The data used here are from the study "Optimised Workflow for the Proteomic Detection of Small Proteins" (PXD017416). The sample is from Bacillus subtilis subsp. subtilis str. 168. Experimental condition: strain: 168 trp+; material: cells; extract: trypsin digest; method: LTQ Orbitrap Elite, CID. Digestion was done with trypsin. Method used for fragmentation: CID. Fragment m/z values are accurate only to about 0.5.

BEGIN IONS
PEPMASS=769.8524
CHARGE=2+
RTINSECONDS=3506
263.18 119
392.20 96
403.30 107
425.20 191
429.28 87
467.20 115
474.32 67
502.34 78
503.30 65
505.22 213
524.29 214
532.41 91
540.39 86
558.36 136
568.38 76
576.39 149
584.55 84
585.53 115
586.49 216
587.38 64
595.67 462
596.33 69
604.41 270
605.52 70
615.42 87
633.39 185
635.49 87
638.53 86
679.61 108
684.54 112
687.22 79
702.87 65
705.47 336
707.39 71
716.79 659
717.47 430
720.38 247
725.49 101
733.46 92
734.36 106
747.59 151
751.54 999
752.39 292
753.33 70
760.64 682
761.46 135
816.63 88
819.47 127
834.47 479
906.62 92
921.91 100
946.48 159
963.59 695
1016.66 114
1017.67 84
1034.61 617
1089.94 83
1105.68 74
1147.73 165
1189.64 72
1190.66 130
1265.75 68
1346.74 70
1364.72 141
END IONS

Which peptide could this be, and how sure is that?
FDELAENSTEEVR
Confidence: 99%

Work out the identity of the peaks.
263.18,b2
392.20,b3
403.30,y3
505.22,b4
532.41,y4
558.36,b5-H2O
576.39,b5
615.42,y5-H2O
633.39,y5
705.47,b6
720.38,y6
760.64,precursor-H2O++
819.47,b7
834.47,y7
906.62,b8
963.59,y8
1034.61,y9
1147.73,y10
1265.75,b11
1346.74,b12-H2O
1364.72,b12

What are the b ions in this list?
b2, b3, b4, b5, b6, b7, b8, b11 and b12.

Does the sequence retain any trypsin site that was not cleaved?
None present.